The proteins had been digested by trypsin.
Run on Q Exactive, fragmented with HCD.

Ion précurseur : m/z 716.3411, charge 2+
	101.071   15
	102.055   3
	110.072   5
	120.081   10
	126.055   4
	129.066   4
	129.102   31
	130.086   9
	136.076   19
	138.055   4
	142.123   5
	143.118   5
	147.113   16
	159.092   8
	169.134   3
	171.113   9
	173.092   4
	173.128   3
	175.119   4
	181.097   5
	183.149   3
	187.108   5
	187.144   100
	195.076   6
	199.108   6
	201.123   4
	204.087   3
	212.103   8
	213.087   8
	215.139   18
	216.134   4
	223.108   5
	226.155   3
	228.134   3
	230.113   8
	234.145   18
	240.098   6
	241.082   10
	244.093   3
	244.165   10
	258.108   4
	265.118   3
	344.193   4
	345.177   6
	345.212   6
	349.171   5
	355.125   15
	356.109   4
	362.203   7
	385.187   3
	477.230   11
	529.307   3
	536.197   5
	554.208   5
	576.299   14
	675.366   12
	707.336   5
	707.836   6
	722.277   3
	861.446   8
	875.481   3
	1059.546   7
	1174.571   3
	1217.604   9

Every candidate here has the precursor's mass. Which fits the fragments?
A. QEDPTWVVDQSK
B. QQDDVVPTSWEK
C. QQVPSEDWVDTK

A fits best.

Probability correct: 0.99
What each peak is: 101.07 = a1, 102.06 = imm. E, 129.10 = y1-18, 130.09 = y1-17, 147.11 = y1, 159.09 = imm. W, 216.13 = y2-18, 230.11 = a2, 234.15 = y2, 240.10 = b2-18, 241.08 = b2-17, 258.11 = b2, 344.19 = y3-18, 345.18 = y3-17, 355.13 = b3-18, 356.11 = b3-17, 362.20 = y3, 385.19 = int. PTW, 477.23 = y4, 554.21 = b5-17, 576.30 = y5, 675.37 = y6, 707.34 = prec-18(2+), 707.84 = prec-18(2+) iso1, 861.45 = y7, 1059.55 = y9, 1174.57 = y10